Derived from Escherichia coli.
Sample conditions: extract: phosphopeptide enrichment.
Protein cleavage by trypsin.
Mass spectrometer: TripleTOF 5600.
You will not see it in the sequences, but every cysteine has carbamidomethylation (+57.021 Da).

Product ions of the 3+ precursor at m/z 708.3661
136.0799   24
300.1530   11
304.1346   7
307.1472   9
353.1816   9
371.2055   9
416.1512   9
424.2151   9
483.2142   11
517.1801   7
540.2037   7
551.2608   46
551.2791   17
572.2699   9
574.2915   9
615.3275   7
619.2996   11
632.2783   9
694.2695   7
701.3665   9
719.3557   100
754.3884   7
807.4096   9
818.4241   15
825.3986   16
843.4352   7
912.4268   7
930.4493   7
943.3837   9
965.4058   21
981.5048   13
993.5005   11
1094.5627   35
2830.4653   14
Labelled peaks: 300.1530 (b3), 307.1472 (y2), 353.1816 (b4-H2O), 424.2151 (b5-H2O), 551.2608 (y4), 719.3557 (y6), 818.4241 (y7), 825.3986 (b10-H2O), 843.4352 (b10), 912.4268 (b11-H2O), 930.4493 (b11), 981.5048 (y8), 1094.5627 (y9)
Matches:
1. EAVAATGATASVIYVPAPFCK (very likely)
Mods: only the fixed ones; Molecular formula: C96H151N23O29S; Calculated monoisotopic mass: 2122.0769 Da; Intensity explained: 56%; Bond coverage: 9 of 20; Protein: Succinate--CoA ligase [ADP-forming] subunit alpha (sucD, P0AGF1); Residues: 59-79; Species: Escherichia coli; Neutral mass: 2122.076 Da; Residues the ladder does not order: E1-V3, A4-A10, P16-A17, P18-F19, C20-K21